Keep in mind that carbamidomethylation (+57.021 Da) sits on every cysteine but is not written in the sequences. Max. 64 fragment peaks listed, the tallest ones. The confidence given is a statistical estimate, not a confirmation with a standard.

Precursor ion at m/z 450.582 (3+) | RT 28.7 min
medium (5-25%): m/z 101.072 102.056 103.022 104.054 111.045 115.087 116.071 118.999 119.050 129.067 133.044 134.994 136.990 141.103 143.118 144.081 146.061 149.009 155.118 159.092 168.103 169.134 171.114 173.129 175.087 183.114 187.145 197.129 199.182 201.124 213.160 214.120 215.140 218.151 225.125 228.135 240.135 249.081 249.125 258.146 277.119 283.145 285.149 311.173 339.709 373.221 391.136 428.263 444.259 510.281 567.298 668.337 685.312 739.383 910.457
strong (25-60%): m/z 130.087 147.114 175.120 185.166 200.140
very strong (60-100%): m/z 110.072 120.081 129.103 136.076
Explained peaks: {"373.221": "y3 +PSR[Methyl]", "510.281": "y4 +H", "567.298": "y5 +G", "668.337": "y6 +T", "739.383": "y7 +A", "910.457": "y9 +GN", "213.160": "b2 +LV", "185.166": "a2", "110.072": "immonium H"}
Call: LVNLGNATGHPSR[Methyl] - 30%

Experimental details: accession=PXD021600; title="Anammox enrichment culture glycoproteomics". The study covers Candidatus Kuenenia stuttgartensis and Candidatus Brocadia sapporoensis. Conditions of this sample: material: enrichment culture biomass. The enzyme used for digestion was trypsin. MS2 spectra: HCD, acquired on Q Exactive.